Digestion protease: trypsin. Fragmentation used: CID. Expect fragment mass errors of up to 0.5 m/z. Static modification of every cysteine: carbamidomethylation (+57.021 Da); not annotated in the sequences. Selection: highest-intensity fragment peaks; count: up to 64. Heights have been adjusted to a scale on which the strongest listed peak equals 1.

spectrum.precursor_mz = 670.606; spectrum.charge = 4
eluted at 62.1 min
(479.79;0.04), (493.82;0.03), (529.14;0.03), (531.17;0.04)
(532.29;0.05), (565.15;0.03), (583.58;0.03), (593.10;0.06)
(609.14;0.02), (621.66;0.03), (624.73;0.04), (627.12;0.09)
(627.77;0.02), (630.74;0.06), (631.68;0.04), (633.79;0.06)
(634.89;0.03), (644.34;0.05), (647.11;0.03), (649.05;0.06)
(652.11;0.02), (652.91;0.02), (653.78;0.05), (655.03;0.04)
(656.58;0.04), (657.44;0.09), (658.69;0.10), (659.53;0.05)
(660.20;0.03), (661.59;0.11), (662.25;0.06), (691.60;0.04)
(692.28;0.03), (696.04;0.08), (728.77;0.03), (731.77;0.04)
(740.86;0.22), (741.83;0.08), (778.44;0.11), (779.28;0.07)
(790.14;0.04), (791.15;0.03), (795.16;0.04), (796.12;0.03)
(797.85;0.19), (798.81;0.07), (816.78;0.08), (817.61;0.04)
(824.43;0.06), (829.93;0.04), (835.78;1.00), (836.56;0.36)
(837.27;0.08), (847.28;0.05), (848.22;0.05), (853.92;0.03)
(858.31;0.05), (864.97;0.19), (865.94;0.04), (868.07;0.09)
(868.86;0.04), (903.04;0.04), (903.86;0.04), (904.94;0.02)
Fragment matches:
y14++ 797.85
y19+++ 740.86
y20+++ 778.44
y21+++ 816.78
y22+++ 835.78
y23+++ 864.97
Likeliest peptide: SSGDLFHELVLSKPHEISNISLEK (confidence 0.99)
Modified residues: none; Calculated monoisotopic mass: 2678.3915 Da; Intensity explained: 37%; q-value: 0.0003; Measured neutral mass: 2678.395 Da